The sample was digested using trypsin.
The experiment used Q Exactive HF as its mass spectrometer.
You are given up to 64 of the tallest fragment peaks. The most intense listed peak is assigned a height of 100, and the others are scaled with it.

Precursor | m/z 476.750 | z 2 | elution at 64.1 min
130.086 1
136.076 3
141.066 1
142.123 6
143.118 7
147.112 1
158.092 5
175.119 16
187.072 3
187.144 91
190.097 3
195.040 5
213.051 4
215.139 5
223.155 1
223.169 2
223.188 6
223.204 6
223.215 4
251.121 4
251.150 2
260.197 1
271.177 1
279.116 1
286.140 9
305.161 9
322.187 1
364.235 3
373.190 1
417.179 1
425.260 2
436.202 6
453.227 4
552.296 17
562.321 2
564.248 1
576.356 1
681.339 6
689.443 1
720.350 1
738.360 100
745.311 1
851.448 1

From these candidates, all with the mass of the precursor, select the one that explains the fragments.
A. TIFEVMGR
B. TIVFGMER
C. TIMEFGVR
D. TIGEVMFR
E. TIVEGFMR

D = TIGEVMFR.

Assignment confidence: high
Peak identities: 158.09 y1-NH3, 175.12 y1, 187.07 internal GE, 187.14 a2, 215.14 b2, 251.12 internal MF-CO, 279.12 internal MF, 286.14 internal GEV, 305.16 y2-NH3, 322.19 y2, 417.18 internal GEVM, 436.20 y3-NH3, 453.23 y3, 552.30 y4, 681.34 y5, 720.35 y6-H2O, 738.36 y6, 851.45 y7